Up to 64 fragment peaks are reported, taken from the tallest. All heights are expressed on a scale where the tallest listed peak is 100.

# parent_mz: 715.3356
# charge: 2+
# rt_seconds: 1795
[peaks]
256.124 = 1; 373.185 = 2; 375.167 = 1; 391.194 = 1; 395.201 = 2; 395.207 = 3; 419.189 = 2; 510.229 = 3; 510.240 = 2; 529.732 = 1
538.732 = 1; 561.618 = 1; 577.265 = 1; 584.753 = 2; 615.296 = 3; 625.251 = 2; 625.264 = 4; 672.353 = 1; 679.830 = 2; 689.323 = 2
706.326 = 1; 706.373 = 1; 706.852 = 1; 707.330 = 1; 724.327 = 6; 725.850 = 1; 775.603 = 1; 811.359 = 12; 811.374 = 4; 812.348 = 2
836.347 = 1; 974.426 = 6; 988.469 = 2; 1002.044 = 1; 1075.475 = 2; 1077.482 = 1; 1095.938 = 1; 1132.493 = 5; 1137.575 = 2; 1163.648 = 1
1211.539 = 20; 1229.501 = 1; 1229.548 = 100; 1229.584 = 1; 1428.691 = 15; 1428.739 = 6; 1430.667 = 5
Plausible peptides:
1) TVPGTYSVDDYGR, probability 0.99
Modified residues: none; Elemental formula: C62H92N16O23; Theoretical neutral mass: 1428.6521 Da; Precursor error: +3.2 ppm; Intensity explained: 68%; Bonds covered: 9 of 12; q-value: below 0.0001; Residues whose order the peaks leave open: T1-V2, Y11-R13
Peaks accounted for: y3 at 395.201 | y4 at 510.229 | y5 at 625.264 | y6 at 724.327 | y7 at 811.359 | y8 at 974.426 | y9 at 1075.475 | y10 at 1132.493 | y11 at 1229.548 | y9-NH3 2+ at 529.732 | y11-H2O at 1211.539 | parent-H2O 2+ at 706.326

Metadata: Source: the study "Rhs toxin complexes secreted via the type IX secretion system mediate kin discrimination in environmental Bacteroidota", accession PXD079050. This sample is of Chryseobacterium nematophagum origin. Conditions of this sample: material: culture supernatant (secreted proteins); genotype: wild type; time: overnight culture; extract: TCA precipitation. Digestion of the proteins employed trypsin. Measured on timsTOF HT.